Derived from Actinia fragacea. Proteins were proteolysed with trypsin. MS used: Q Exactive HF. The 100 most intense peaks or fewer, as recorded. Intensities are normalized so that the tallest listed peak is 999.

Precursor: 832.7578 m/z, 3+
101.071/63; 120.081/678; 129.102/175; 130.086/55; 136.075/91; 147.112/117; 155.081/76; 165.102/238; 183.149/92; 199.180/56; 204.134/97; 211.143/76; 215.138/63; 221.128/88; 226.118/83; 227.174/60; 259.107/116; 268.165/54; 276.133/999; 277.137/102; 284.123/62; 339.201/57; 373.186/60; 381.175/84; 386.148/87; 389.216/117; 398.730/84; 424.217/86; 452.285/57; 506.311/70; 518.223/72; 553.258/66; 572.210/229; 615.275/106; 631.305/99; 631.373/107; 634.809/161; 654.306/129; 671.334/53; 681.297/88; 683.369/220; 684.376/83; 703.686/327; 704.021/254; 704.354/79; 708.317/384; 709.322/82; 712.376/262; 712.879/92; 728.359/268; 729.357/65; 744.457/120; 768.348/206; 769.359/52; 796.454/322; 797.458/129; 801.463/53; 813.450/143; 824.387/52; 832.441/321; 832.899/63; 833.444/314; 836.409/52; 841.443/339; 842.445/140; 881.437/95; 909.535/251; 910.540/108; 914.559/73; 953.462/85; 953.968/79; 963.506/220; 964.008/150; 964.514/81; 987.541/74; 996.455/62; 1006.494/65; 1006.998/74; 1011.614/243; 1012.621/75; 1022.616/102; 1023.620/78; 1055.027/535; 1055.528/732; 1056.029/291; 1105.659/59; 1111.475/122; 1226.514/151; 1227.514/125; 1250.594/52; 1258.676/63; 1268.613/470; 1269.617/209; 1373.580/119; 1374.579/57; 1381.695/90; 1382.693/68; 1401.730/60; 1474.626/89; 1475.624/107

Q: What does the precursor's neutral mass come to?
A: Using (m/z − 1.00728) × 3, the mass is 2495.252 Da.

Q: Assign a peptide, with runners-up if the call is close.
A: KDTPQIIIITFDDDINTENYK
Chance of being right: 99%

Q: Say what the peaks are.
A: 120.081 Imm-F, 796.454 b7, 909.535 b8, 683.369 b6, 768.348 y6, 129.102 y1-H2O, 1226.514 y10, 654.306 y5, 797.458 b7 isotope, 1227.514 y10 isotope, 1111.475 y9, 1373.580 y11, 147.112 y1, 910.540 b8 isotope, 1475.624 y12 isotope, 1022.616 b9, 881.437 y7, 136.075 Imm-Y, 1474.626 y12, 424.217 y3, 398.730 b7++, 684.376 b6 isotope, 226.118 b2-H2O, 1023.620 b9 isotope, 553.258 y4, 101.071 Imm-Q, 996.455 y8, 1105.659 b10-H2O, 1374.579 y11 isotope, 452.285 internal PQII, 339.201 internal PQI, 130.086 y1-NH3

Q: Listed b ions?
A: b6, b7, b8 and b9.